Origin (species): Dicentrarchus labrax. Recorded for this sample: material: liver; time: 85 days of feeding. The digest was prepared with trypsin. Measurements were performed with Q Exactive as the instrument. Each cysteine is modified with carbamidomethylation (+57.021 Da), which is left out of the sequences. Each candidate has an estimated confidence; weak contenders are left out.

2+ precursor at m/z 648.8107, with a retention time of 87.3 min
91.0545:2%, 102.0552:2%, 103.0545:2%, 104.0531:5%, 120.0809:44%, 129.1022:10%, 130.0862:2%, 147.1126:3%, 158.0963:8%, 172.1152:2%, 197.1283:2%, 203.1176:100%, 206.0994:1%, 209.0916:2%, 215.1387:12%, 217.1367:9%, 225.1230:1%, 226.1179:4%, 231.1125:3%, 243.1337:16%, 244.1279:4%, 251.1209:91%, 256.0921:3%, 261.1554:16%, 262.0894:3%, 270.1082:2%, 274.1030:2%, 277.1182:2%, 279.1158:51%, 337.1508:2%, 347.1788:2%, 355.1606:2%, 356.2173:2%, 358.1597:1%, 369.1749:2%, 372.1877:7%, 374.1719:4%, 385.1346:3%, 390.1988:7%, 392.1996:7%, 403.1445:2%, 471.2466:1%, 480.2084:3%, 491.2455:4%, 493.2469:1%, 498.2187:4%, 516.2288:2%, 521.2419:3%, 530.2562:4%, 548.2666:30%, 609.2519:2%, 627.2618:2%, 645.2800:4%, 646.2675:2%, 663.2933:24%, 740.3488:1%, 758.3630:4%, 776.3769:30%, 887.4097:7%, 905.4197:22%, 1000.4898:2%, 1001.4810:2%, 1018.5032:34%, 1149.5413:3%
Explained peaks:
m/z 102.0552: imm E
m/z 104.0531: imm M
m/z 120.0809: imm F
m/z 129.1022: y1-H2O+
m/z 130.0862: y1-NH3+
m/z 147.1126: y1+
m/z 215.1387: int. LE-CO
m/z 225.1230: int. LE-H2O
m/z 243.1337: int. LE
m/z 244.1279: y2-NH3+
m/z 251.1209: a2+
m/z 256.0921: int. DGT-H2O
m/z 261.1554: y2+
m/z 274.1030: int. DGT
m/z 279.1158: b2+
m/z 356.2173: int. LEL
m/z 358.1597: int. ELD
m/z 372.1877: y3-H2O+
m/z 374.1719: int. MLE
m/z 390.1988: y3+
m/z 392.1996: b3+
m/z 403.1445: int. DGTE
m/z 471.2466: int. LELD
m/z 491.2455: y4+
m/z 493.2469: a4+
m/z 521.2419: b4+
m/z 530.2562: y5-H2O+
m/z 548.2666: y5+
m/z 645.2800: y6-H2O+
m/z 646.2675: y6-NH3+
m/z 663.2933: y6+
m/z 758.3630: y7-H2O+
m/z 776.3769: y7+
m/z 887.4097: y8-H2O+
m/z 905.4197: y8+
m/z 1000.4898: y9-H2O+
m/z 1001.4810: y9-NH3+
m/z 1018.5032: y9+
m/z 1149.5413: y10+
Sequence: FMLELDGTENK
Certainty: 0.99
Runners-up: -
Bonds covered: 10 of 10
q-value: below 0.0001
Measured neutral mass: 1295.607 Da